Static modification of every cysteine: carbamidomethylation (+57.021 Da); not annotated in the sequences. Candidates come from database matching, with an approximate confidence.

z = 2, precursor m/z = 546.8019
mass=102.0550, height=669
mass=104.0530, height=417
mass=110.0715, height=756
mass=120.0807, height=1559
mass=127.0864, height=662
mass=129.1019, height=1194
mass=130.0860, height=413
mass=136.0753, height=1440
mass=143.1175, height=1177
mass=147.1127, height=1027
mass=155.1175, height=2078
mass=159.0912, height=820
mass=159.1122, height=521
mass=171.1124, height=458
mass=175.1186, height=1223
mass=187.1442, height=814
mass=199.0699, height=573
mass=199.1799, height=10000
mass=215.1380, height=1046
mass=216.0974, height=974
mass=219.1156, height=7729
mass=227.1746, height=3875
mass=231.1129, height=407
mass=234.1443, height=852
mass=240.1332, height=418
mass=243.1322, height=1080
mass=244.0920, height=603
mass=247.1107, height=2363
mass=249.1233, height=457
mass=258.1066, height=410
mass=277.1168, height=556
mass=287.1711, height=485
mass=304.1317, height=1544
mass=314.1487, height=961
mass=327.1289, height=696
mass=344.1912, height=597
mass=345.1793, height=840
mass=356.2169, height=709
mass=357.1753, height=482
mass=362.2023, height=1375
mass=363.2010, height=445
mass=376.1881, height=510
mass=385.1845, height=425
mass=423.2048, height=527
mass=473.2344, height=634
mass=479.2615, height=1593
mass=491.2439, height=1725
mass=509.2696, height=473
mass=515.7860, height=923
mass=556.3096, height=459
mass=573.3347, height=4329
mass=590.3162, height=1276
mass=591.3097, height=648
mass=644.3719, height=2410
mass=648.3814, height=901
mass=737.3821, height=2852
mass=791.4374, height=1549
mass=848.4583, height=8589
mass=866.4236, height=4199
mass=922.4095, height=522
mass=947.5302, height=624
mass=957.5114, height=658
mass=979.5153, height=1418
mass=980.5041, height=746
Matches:
#1 ILEFVEQSK: 99%
PTMs: none | Elemental formula: C50H81N11O16 | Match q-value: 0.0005 | Residues the ladder does not order: none
Ions assigned: immonium E = 102.0550, immonium F = 120.0807, y1-H2O = 129.1019, y1-NH3 = 130.0860, y1 = 147.1127, a2 = 199.1799, b2 = 227.1746, y2 = 234.1443, y3-H2O = 344.1912, y3-NH3 = 345.1793, b3 = 356.2169, VEQ internal = 357.1753, y3 = 362.2023, EFV internal = 376.1881, y4-H2O = 473.2344, y4 = 491.2439, y5 = 590.3162, y6 = 737.3821, y7 = 866.4236, y8 = 979.5153

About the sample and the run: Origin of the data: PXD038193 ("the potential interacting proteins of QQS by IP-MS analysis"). The analysed material came from Arabidopsis thaliana. Conditions of this sample: material: anthers; time: flower stage 12-15; genotype: QQS overexpression (35S:QQS-Flag); extract: anti-FLAG immunoprecipitation. Proteolytic enzyme: trypsin. Instrument: LTQ (fragmentation by HCD).